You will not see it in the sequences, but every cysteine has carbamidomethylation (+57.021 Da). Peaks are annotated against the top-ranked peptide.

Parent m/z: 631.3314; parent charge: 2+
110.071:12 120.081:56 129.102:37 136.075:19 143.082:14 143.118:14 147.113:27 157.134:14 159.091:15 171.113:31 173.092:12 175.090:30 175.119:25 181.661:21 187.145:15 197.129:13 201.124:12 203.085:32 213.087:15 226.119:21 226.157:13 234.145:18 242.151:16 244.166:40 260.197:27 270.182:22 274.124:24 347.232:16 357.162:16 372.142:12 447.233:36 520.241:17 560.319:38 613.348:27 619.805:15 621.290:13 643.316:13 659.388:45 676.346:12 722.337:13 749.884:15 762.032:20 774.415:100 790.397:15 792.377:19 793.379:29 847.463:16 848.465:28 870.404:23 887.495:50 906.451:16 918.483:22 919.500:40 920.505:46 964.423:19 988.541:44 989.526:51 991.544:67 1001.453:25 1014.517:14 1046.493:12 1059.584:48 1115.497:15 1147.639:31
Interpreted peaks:
mz,ion
175.119,y1
447.233,y4
560.319,y5
659.388,y6
774.415,y7
887.495,y8
988.541,y9
1059.584,y10
203.085,b2
274.124,b3
357.162,b4-H2O
175.090,a2
Match: MAATLDVISQGR
ID confidence: 99%
Not ruled out: none
Theoretical neutral mass: 1260.6496 Da
Mass error: -1.1 ppm
Explained intensity: 30%
Backbone bonds with an ion: 8 of 11
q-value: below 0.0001
Protein's organism: Mycobacterium tuberculosis
Order not fixed by the main ion series: M1-A2, S9-G11

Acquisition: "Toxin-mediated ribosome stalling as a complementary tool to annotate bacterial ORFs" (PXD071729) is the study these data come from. Taxonomy: Mycobacterium tuberculosis H37Rv. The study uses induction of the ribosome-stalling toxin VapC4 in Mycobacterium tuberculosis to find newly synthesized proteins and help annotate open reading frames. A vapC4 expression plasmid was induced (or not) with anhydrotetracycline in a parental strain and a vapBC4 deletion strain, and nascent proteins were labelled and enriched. Proteolysis: trypsin. The experiment used Orbitrap Eclipse as its mass spectrometer.